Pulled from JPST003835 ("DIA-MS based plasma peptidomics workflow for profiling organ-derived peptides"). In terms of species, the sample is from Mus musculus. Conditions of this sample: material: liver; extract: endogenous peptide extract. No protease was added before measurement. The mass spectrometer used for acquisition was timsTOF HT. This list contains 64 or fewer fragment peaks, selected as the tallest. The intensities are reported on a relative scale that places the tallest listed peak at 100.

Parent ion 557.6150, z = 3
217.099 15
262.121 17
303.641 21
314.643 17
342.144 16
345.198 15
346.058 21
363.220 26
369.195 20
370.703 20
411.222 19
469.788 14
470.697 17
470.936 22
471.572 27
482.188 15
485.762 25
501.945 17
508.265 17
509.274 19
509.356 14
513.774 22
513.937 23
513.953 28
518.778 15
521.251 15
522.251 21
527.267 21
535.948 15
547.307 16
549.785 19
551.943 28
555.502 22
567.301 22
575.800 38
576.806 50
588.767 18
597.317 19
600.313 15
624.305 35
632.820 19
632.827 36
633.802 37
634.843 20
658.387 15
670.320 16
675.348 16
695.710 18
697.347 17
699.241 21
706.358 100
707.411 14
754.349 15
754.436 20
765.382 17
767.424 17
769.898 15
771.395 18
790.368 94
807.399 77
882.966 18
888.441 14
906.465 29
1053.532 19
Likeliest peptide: MKFNPFVTSDRSKN
Match probability: 99%
Also possible: -
Chemical formula: C73H115N21O22S
Error: -0.9 ppm
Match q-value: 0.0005
Protein match: Large ribosomal subunit protein uL24 (Rpl26, P61255)
Protein's organism: Mus musculus
Matched peaks: y13^3 at 513.937, b4 at 521.251, y9^2 at 527.267, precursor-NH3^3 at 551.943, y10^2 at 575.800, y11-NH3^2 at 624.305, y11^2 at 632.820, y12-H2O^2 at 697.347, y6 at 706.358, b6 at 765.382, b13^2 at 769.898, y7-NH3 at 790.368, y7 at 807.399, y8-H2O at 888.441, y8 at 906.465, y9 at 1053.532